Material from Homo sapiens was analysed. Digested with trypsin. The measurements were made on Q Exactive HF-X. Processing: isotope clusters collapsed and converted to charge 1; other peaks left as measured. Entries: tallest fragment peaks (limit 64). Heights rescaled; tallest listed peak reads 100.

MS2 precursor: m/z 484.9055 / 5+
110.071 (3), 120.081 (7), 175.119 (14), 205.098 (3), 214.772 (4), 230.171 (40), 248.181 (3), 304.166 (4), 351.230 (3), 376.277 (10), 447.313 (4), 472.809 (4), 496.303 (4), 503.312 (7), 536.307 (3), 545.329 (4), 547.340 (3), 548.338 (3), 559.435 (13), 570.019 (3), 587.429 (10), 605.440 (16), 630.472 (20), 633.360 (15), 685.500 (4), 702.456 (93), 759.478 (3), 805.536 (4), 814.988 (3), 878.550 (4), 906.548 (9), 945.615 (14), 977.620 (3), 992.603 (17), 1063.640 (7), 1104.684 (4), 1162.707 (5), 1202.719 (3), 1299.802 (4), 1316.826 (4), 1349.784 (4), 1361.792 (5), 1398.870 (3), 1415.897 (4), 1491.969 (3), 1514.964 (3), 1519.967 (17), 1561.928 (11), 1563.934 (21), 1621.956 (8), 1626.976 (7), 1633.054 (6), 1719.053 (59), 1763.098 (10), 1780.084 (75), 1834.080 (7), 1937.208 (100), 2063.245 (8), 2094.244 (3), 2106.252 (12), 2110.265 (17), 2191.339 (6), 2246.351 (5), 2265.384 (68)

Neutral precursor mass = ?
(m/z − 1.00728) × 5 = 2419.491 Da.

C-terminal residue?
Lysine, symbol K.

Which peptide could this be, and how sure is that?
(+229.16)-K(+229.16)N(+0.98)GFVVLK(+229.16)GRPC(+57.02)K(+229.16) (0.99)

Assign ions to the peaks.
702.456: b2, 1719.053: y11, 230.171: cleaved tag, 633.360: y3, 559.435: a1, 587.429: b1, 376.277: y1, 906.548: b4, 1834.080: y12, 120.081: imm(F), 503.312: b5++, 878.550: a4, 1316.826: y7, 1104.684: b6, 1299.802: y7-NH3, 304.166: internal GFV, 1415.897: y8, 1514.964: y9, 536.307: y2, 1398.870: y8-NH3, 759.478: b3